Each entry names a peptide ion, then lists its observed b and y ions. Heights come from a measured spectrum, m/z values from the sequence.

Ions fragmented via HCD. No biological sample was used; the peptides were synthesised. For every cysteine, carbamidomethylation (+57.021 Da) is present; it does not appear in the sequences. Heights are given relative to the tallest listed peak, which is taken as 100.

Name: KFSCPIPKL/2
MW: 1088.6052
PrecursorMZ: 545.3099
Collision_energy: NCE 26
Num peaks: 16
132.10 2 y1
260.20 11 y2
276.17 5 b2
357.25 66 y3
367.19 3 b6++
415.72 3 b7++
479.76 3 b8++
523.23 7 b4
567.39 6 y5
620.29 2 b5
727.42 2 y6
733.37 100 b6
814.45 20 y7
830.42 8 b7
958.52 3 b8
961.52 32 y8

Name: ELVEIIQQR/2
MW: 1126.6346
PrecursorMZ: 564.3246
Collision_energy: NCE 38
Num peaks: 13
175.12 25 y1
243.13 74 b2
272.66 2 y4++
303.18 16 y2
342.20 21 b3
431.24 48 y3
443.26 2 y7++
471.24 6 b4
544.32 88 y4
657.40 77 y5
786.45 100 y6
885.52 53 y7
998.60 1 y8

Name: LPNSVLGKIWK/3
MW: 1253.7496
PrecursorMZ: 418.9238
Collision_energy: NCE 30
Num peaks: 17
147.11 56 y1
211.14 30 b2
316.20 7 y5++
333.19 46 y2
372.74 15 y6++
412.22 10 b4
446.28 22 y3
465.79 21 y8++
511.29 14 b5
522.81 32 y9++
571.34 100 y10++
631.39 64 y5
744.48 64 y6
809.49 10 b8
843.55 16 y7
930.58 44 y8
1044.62 22 y9

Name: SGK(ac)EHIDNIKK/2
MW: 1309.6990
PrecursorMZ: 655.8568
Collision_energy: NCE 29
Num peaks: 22
147.11 35 y1
275.21 35 y2
315.17 33 b3
388.29 4 y3
434.26 4 y7++
444.21 11 b4
462.21 5 b8++
498.78 3 y8++
502.33 20 y4
581.27 27 b5
582.80 7 b10++
583.83 24 y9++
612.34 14 y10++
617.36 23 y5
694.35 23 b6
730.45 22 y6
809.38 28 b7
867.50 35 y7
923.42 45 b8
996.55 23 y8
1036.51 100 b9
1164.60 21 b10

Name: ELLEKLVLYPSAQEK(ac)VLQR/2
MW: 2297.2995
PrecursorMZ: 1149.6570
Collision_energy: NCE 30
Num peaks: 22
175.12 4 y1
243.13 18 b2
303.18 1 y2
356.22 8 b3
416.26 3 y3
485.26 10 b4
515.33 1 y4
613.36 7 b5
685.44 3 y5
726.44 29 b6
825.51 22 b7
907.53 3 y15++
938.59 14 b8
942.54 3 y7
1013.57 2 y8
1100.61 4 y9
1101.66 17 b9
1197.66 100 y10
1360.72 44 y11
1473.81 34 y12
1572.87 18 y13
1685.96 10 y14

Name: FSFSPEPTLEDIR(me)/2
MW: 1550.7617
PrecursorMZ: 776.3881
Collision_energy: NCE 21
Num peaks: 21
235.11 10 b2
302.22 15 y2
382.18 8 b3
417.25 2 y3
429.24 1 y7++
469.21 44 b4
542.29 40 y9++
546.29 3 y4
566.26 1 b5
585.80 27 y10++
659.34 27 y11++
695.30 14 b6
702.85 4 y12++
857.47 33 y7
986.52 4 y8
1006.49 2 b9
1083.57 100 y9
1170.60 18 y10
1250.56 9 b11
1317.67 3 y11
1363.64 2 b12

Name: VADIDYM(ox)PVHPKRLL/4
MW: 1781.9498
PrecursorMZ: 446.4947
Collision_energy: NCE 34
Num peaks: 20
132.10 1 y1
171.11 13 b2
286.14 26 b3
313.72 19 y5++
320.54 3 y8+++
382.25 56 y6++
399.22 4 b4
401.29 5 y3
431.78 5 y7++
480.31 61 y8++
514.25 13 b5
529.38 8 y4
553.83 8 y9++
626.43 100 y5
635.36 4 y10++
677.31 4 b6
692.87 4 y11++
763.49 23 y6
862.56 4 y7
959.61 13 y8